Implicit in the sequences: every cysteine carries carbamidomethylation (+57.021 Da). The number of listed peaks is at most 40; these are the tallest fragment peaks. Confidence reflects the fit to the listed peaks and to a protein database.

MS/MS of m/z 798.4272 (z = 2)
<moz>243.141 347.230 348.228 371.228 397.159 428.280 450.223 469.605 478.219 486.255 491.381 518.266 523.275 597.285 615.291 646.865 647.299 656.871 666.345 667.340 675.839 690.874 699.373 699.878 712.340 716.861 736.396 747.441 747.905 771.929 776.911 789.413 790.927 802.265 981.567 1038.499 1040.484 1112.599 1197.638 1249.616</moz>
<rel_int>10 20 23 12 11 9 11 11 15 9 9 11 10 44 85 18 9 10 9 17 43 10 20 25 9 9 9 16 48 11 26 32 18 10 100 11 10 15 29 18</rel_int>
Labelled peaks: y9 981.57, b6 615.29, y14++ 747.91, b6-H2O 597.29, b13++ 675.84, parent-H2O++ 789.41, y11 1197.64, y13++ isotope 699.88, y13++ 699.37, y3 347.23, b12 1249.62, y12-H2O++ 646.87, y7 747.44, y13-NH3++ 690.87, b7 712.34, b5 486.26, y4-H2O 428.28
Peptide call: TPSLSEPHSTLVTVK (99%)
PTMs: none | Calculated mass: 1594.8566 Da | Mass error: -10.5 ppm | Explained intensity: 65% | Backbone bonds with an ion: 9 of 14 | Precursor neutral mass: 1594.840 Da | Peptide ends: one end was not made by the enzyme | Stretches of unproven order: S3-L4, S9-V12, V14-K15

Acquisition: The peptides come from proteins digested with trypsin. Spectrometer: timsTOF Pro.